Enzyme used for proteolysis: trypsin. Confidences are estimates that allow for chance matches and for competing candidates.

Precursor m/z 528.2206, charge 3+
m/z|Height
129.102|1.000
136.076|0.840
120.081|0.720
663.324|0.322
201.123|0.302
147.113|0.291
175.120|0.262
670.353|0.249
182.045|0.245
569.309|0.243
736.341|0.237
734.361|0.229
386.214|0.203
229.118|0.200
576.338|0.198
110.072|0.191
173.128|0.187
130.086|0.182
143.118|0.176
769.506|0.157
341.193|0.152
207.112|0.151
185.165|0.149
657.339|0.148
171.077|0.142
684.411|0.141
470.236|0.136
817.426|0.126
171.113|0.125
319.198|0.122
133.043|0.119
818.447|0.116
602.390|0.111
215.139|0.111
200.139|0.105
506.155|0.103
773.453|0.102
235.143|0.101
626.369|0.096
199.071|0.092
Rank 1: DM(ox)QDMEFTVEHGK
Match probability: 0.90
Lower-ranked matches: DMQDM(ox)EFTVEHGK 0.10
Intensity explained: 39%
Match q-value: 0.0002
Order not shown by the fragments: D1-D4, M5-E6, H11-G12
Interpreted peaks, taking the likeliest candidate: 147.113 is y1; 341.193 is y3; 470.236 is y4; 569.309 is y5; 670.353 is y6; 817.426 is y7; 506.155 is b4; 129.102 is y1-H2O; 130.086 is y1-NH3; 199.071 is b2-CH4SO; 110.072 is imm. H; 120.081 is imm. F